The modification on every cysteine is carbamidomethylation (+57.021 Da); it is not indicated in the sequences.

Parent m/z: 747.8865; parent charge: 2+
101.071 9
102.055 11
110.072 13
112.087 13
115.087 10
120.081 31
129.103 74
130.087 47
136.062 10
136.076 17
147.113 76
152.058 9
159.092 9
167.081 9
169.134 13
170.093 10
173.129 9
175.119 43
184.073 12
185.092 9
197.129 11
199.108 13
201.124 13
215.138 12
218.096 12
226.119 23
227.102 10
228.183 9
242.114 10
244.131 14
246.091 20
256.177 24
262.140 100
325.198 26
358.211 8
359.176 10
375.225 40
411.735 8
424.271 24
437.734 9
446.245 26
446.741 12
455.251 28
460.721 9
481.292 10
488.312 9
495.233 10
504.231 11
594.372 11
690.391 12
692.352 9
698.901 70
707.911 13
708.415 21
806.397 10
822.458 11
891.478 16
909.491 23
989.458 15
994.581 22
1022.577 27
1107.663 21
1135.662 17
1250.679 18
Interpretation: RVS(+79.97)VGLNNSLIDK - 0.99
PTMs: phosphorylation on S3 | Formula: C60H108N19O23P | Calculated monoisotopic mass: 1493.7603 Da | Mass error: -1.2 ppm | Matched intensity: 62% | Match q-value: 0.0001 | Taxon: Neurospora crassa | Measured neutral mass: 1493.758 Da | Order taken from the database: R1-V2, S3-L6
Assignments:
- 262.140: y2
- 147.113: y1
- 129.103: y1-H2O
- 698.901: parent-H3PO4(2+)
- 130.087: y1-NH3
- 375.225: y3
- 455.251: b9-H3PO4(2+)
- 1022.577: b10-H3PO4
- 325.198: b3-H3PO4
- 256.177: b2
- 424.271: b4-H3PO4
- 909.491: b9-H3PO4
- 708.415: b7-H3PO4
- 1250.679: b12-H3PO4
- 1135.662: b11-H3PO4
- 989.458: b9-H2O
- 244.131: y2-H2O
- 112.087: immonium R-NH3
- 201.124: int SL
- 594.372: b6-H3PO4
- 504.231: b9(2+)
- 822.458: b8-H3PO4
- 495.233: b9-H2O(2+)
- 481.292: b5-H3PO4
- 806.397: b7
- 692.352: b6
- 173.129: int SL-CO
- 228.183: a2
- 460.721: b8(2+)
- 488.312: y4
- 411.735: b8-H3PO4(2+)

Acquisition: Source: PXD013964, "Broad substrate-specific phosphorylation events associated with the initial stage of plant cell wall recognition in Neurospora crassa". The sample comes from Neurospora crassa. Enzyme used for proteolysis: trypsin. Note that the instrument was Q Exactive.